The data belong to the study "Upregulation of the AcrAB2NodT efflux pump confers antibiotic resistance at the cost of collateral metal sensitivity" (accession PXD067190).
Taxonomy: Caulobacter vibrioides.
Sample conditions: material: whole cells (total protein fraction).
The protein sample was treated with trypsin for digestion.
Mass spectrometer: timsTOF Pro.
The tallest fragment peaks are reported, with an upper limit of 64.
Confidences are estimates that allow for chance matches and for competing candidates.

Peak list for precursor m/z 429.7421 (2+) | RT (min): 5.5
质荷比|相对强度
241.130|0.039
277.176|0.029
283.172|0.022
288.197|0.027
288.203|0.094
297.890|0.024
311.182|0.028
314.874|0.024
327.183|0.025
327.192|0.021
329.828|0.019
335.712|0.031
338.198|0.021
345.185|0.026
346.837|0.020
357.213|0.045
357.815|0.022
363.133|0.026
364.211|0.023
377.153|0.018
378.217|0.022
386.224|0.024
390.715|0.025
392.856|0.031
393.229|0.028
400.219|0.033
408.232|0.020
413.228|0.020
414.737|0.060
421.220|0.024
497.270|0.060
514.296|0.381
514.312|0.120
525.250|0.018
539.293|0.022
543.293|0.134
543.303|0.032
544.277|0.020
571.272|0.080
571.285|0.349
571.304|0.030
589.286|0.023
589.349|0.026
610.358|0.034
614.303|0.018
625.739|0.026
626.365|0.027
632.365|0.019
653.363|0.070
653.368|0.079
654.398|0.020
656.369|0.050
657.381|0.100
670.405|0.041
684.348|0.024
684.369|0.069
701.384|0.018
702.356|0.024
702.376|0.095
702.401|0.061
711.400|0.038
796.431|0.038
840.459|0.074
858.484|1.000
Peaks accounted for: [(288.20, "y_2 +LR"), (514.30, "y_4 +PE"), (670.41, "y_5 +R"), (386.22, "y_6^2 +T"), (345.19, "b_3 +STR"), (571.29, "b_5 +PE"), (684.37, "b_6 +L"), (400.22, "y_3-NH3"), (497.27, "y_4-NH3"), (653.37, "y_5-NH3"), (327.19, "y_5-NH3^2"), (327.18, "b_3-H2O"), (656.37, "a_6"), (858.48, "parent")]
Top hit: STRPELR
Reliability: 98%
Modifications: none | Formula: C35H63N13O12 | Calculated mass: 857.4719 Da | Mass error: -2.6 ppm | Cleavages seen: 5 of 6 | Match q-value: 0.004 | Protein match: Threonine--tRNA ligase (thrS, Q9AAX8) | Location: 427-433 | Organism: Caulobacter vibrioides